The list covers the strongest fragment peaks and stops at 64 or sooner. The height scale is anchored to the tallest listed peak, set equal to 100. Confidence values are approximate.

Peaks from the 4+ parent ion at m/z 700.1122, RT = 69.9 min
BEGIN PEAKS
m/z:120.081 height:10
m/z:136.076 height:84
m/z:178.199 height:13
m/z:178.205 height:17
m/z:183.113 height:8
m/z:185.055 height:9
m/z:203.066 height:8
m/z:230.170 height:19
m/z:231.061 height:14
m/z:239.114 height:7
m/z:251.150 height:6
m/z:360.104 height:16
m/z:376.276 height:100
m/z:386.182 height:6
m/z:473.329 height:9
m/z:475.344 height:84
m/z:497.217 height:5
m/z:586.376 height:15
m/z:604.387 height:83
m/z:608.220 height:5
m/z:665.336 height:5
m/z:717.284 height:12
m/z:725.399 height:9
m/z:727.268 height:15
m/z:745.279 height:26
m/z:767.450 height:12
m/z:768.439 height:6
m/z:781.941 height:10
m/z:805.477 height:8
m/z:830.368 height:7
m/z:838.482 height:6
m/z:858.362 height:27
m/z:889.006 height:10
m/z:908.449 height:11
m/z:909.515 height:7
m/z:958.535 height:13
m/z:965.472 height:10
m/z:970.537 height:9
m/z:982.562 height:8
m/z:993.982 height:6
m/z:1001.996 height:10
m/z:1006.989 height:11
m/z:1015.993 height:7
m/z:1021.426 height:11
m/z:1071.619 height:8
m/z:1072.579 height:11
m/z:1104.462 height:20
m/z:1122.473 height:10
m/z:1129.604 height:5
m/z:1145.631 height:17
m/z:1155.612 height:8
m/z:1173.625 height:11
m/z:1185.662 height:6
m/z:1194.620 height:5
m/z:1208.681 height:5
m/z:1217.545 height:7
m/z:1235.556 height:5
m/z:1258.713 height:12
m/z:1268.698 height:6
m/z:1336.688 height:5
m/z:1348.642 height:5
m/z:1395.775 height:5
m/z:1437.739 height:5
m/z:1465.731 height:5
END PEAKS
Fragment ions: [(120.081, "imm. F"), (136.076, "imm. Y"), (203.066, "a2"), (230.170, "intact tag"), (231.061, "b2"), (239.114, "int TH"), (251.150, "int HL"), (360.104, "b3"), (376.276, "y1"), (386.182, "int FTH"), (475.344, "y2"), (586.376, "y3-18"), (604.387, "y3"), (608.220, "b5"), (717.284, "a6"), (725.399, "y10(2+)"), (727.268, "b6-18"), (745.279, "b6"), (767.450, "y4"), (781.941, "y11(2+)"), (830.368, "a7"), (838.482, "y12(2+)"), (858.362, "b7"), (889.006, "y13(2+)"), (908.449, "b15(2+)"), (965.472, "b16(2+)"), (970.537, "y14(2+)"), (1006.989, "b17-18(2+)"), (1015.993, "b17(2+)"), (1021.426, "b8"), (1104.462, "b9-18"), (1122.473, "b9"), (1194.620, "y8"), (1217.545, "b10-18"), (1235.556, "b10"), (1348.642, "b11")]
Rank 1: DDEFTHLYTLIVRPDNTYEVK(+229.16)
Estimated confidence: 99%
Mods: a TMT 6/10/11-plex tag on K21 | Share of listed intensity explained: 75% | Protein: Calreticulin (Calr, P14211) | Protein positions: 165-185 | Species: Mus musculus | Neutral mass: 2796.420 Da | Order taken from the database: F4-T5, V12-R13, P14-D15

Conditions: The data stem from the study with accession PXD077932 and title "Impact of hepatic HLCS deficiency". Source organism: Mus musculus. Recorded for this sample: run type: fraction series; material: liver; genotype: Hlcs floxed; time: 24 h fasted; tmt mix: eGFP-injected control and iCre-injected Hlcs liver knockout; fraction: 3. The protease used was trypsin. Fragmentation: HCD; instrument: Orbitrap Fusion Lumos.